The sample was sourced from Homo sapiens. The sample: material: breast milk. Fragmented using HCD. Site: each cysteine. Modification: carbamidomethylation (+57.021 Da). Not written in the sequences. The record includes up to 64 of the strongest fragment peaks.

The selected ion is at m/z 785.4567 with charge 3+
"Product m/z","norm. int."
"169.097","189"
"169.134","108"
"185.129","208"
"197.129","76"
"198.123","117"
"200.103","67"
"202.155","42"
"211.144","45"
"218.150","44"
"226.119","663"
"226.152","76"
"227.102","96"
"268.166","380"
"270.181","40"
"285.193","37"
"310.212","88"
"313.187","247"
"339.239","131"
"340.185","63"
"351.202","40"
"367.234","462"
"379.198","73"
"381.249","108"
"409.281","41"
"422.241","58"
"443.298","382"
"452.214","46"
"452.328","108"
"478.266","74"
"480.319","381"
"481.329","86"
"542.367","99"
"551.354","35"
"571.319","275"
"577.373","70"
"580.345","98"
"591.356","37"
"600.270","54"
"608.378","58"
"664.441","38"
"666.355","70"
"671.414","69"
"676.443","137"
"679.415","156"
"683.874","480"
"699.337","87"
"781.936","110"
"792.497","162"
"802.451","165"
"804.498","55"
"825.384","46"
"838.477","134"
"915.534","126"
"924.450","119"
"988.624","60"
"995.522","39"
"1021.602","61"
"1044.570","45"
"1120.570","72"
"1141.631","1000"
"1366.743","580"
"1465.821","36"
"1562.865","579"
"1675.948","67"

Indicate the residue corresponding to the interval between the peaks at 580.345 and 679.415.
The gap is 99.070, which matches valine (V), residue mass 99.068.

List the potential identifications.
* LAQPAVVLPVPQPEIMEVPKAK: near certain

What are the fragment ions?
169.097: int(PA)
169.134: int(PV-28)
185.129: b2
197.129: int(PV)
198.123: int(QP-28)
200.103: int(AQ)
211.144: int(LP)
218.150: y2
226.119: int(QP)
227.102: int(PE)
268.166: int(PAV)
270.181: int(AVV)
285.193: a3
310.212: int(VLP)
313.187: b3
340.185: int(PEI)
367.234: int(PAVV)
409.281: int(VVLP)
422.241: int(PVPQ)
443.298: y4
452.214: int(PQPE)
480.319: int(PAVVL)
542.367: y5
571.319: y10^2
577.373: int(PAVVLP)
580.345: b6
600.270: int(PEIME)
671.414: y6
679.415: b7
683.874: y12^2
699.337: int(PEIMEV)
781.936: y14^2
792.497: b8
802.451: y7
838.477: y15^2
915.534: y8
988.624: b10
1044.570: y9
1141.631: y10
1366.743: y12
1465.821: y13
1562.865: y14
1675.948: y15

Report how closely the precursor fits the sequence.
The calculated m/z comes out at 785.4554, for an error of +1.7 ppm.

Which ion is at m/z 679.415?
m/z 679.415 is b7: the first 7 residues (LAQPAVV), charge 1+.